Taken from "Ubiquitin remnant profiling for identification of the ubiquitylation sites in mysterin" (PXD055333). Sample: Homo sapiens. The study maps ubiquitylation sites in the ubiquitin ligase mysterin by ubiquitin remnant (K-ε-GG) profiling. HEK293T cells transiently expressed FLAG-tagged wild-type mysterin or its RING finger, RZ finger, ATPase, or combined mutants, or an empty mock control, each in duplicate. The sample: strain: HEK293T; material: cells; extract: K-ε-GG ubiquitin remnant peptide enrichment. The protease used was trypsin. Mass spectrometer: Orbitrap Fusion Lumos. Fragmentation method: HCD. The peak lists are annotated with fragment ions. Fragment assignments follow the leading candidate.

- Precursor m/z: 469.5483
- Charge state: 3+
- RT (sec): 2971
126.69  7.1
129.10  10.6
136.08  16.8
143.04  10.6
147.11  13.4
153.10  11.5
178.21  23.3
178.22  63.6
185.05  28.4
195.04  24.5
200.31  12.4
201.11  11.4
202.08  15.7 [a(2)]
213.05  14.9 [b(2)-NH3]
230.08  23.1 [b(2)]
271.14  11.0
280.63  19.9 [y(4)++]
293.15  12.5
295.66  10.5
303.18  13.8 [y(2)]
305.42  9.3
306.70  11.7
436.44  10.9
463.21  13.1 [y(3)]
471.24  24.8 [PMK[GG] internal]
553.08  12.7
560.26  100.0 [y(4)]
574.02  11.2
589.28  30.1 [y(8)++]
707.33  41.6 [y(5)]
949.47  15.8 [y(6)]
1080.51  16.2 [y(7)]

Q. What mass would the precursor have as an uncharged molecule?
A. That works out to 1405.623 Da: (m/z − 1.00728) × 3.

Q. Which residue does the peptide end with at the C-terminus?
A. Arginine, written R.

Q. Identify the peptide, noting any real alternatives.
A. DNPMK[GG]FPC[Carbamidomethyl]QR
Match confidence: 99%
Other contenders: nothing close

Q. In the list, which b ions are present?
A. b2.

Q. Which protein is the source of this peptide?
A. Complement C3 (C3, Q2UVX4, Bos taurus), residues 698 to 707.

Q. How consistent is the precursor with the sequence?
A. Since the calculated m/z is 469.5483, the error works out to 0.0 ppm.

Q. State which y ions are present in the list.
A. y2, y3, y4, y5, y6, y7 and y8.